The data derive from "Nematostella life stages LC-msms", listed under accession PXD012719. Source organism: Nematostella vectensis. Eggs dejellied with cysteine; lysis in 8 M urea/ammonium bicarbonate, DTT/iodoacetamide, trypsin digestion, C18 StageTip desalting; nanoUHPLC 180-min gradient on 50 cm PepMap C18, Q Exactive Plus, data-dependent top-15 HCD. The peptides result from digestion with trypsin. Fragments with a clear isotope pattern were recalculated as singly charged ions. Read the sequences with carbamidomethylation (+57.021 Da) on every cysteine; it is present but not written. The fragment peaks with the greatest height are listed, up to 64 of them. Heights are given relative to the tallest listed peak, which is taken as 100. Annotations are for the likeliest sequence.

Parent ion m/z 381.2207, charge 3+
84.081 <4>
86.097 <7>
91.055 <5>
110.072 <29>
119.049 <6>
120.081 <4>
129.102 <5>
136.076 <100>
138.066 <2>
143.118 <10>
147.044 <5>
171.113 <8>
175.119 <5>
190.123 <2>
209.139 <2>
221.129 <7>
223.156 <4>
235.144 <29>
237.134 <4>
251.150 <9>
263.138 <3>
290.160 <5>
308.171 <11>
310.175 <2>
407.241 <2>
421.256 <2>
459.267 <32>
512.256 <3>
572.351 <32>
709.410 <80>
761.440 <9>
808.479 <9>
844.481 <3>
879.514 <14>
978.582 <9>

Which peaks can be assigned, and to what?
* 175.119 = y1
* 459.267 = y4
* 572.351 = y5
* 709.410 = y6
* 808.479 = y7
* 879.514 = y8
* 978.582 = y9
* 263.138 = b2
* 235.144 = a2
* 143.118 = VA-CO internal
* 171.113 = VA internal
* 209.139 = VH-CO internal
* 223.156 = HL-CO internal
* 237.134 = VH internal
* 251.150 = HL internal
* 308.171 = AVH internal
* 407.241 = VAVH internal
* 421.256 = AVHL internal
* 86.097 = imm. L/I
* 110.072 = imm. H
* 136.076 = imm. Y

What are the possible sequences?
YVAVHLGQVR, high

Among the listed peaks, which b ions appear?
b2.